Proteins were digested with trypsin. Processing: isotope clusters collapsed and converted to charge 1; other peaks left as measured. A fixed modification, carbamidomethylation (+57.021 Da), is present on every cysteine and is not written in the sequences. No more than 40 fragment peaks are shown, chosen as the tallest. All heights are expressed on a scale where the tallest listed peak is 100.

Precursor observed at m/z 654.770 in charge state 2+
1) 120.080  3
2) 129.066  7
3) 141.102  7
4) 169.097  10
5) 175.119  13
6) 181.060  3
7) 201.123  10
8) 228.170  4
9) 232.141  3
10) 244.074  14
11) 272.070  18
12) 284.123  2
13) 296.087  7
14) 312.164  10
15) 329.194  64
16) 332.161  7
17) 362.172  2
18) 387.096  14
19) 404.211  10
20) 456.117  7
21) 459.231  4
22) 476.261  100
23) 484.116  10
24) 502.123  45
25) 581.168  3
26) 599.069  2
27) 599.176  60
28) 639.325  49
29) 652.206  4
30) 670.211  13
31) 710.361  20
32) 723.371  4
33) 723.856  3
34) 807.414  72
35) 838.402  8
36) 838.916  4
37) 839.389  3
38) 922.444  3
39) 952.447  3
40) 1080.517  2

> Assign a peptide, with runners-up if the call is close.
  (-17.03)-QCDDPAYFPGR (confidence 99%)

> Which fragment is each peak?
120.080  immonium F
141.102  internal PA-28
169.097  internal PA
175.119  y1
232.141  y2
244.074  a2
272.070  b2
284.123  internal DPA
312.164  y3-17
329.194  y3
332.161  internal PAY
387.096  b3
404.211  y7^2+
459.231  y4-17
476.261  y4
484.116  b4-18
502.123  b4
581.168  b5-18
599.176  b5
639.325  y5
652.206  b6-18
670.211  b6
710.361  y6
807.414  y7
922.444  y8

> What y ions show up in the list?
y1, y2, y3, y4, y5, y6, y7 and y8.

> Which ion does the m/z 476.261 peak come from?
m/z 476.261 corresponds to y4, i.e. the last 4 residues (FPGR), charge 1+.

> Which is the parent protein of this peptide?
Phenylalanine--tRNA ligase beta subunit (LOC113507104, A0A7E5WY30, Trichoplusia ni), residues 533 to 543.